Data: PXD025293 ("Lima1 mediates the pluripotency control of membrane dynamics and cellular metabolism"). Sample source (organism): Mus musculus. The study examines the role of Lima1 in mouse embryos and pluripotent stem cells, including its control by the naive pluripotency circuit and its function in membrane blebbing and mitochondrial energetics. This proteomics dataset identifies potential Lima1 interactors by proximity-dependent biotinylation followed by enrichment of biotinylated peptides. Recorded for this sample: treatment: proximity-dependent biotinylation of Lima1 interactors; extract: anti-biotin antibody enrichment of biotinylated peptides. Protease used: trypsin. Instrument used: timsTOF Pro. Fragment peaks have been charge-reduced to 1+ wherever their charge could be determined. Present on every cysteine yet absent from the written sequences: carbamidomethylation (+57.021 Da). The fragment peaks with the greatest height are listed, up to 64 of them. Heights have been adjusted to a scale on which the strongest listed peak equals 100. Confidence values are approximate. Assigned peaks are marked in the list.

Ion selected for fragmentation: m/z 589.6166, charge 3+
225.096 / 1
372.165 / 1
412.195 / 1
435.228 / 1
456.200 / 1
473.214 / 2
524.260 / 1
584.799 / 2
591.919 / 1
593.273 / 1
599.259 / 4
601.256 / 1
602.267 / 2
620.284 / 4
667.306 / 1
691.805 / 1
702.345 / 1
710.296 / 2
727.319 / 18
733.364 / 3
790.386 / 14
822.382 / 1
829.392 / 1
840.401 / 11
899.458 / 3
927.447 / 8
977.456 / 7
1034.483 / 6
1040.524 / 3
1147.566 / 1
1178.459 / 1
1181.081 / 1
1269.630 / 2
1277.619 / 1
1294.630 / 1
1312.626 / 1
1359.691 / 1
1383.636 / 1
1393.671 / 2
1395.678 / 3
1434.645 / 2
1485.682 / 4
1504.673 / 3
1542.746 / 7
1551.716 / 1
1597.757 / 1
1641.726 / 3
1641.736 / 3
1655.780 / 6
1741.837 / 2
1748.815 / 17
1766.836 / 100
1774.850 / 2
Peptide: unassigned
Observed mass: 1765.828 Da